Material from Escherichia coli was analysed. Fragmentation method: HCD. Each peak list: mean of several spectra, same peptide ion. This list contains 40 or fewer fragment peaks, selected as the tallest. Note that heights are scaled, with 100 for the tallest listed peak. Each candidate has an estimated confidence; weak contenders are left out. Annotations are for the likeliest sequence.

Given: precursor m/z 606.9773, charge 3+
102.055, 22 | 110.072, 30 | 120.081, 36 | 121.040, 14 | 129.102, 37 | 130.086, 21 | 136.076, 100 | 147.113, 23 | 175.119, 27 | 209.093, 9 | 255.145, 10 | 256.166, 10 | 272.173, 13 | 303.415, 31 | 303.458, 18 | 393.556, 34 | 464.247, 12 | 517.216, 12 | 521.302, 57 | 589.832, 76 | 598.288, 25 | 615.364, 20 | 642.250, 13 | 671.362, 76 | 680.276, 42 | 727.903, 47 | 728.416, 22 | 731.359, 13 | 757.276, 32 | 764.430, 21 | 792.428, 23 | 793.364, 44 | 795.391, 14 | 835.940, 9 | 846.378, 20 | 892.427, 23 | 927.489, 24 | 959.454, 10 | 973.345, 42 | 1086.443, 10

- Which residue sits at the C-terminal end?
  That is lysine (K).

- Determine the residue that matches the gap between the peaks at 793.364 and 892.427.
  Gap: 99.063 | Match: valine (V) | Residue mass: 99.068

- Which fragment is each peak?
  110.072 = immonium H, 120.081 = immonium F, 129.102 = y_1-H2O, 130.086 = y_1-NH3, 136.076 = immonium Y, 147.113 = y_1, 209.093 = b_2, 464.247 = y_7 2+, 517.216 = b_5, 680.276 = b_6, 764.430 = y_6, 793.364 = b_7, 892.427 = b_8, 927.489 = y_7

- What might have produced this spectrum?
  Q[Gln->pyro-Glu]PGNHYLVYNDKFIK [very high]

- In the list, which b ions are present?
  b2, b5, b6, b7 and b8.

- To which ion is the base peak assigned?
  m/z 136.076 is due to immonium Y, that is, the immonium ion of tyrosine.

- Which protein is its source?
  Probable fimbrial chaperone EcpE (ecpE, P77263), residues 209 to 223.